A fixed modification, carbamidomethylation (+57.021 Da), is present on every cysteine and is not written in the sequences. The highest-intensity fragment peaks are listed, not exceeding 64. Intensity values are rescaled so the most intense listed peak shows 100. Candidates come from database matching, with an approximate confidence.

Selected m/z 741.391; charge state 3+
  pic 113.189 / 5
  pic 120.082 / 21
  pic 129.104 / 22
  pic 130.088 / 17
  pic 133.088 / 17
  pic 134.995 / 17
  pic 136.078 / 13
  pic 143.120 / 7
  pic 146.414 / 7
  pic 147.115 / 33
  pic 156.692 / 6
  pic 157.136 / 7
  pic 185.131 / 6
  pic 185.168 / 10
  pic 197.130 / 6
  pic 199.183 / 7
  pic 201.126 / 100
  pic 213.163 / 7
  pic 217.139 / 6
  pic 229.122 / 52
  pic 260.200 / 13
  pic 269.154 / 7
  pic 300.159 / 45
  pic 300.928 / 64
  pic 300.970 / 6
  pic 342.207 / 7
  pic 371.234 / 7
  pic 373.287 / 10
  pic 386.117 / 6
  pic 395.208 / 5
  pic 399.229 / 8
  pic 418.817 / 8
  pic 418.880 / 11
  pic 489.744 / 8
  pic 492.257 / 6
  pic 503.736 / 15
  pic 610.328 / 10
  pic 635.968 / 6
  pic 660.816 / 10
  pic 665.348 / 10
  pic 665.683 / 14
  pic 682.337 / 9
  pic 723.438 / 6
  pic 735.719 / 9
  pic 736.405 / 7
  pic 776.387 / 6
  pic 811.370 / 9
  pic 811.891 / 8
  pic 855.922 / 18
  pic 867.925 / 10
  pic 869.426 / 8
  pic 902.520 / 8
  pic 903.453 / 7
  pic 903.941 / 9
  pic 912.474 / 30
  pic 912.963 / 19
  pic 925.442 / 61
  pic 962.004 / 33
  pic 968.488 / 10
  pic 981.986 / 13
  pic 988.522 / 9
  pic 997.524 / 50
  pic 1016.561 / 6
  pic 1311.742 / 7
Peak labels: no assignments
Best match: no peptide assigned
Observed mass: 2221.151 Da

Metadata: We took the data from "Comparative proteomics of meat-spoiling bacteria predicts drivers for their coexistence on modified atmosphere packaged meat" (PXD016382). Recorded for this sample: material: bacterial cells; medium: meat simulation medium; time: exponential growth phase. The peptides come from proteins digested with trypsin. Acquired on Q Exactive HF-X with HCD.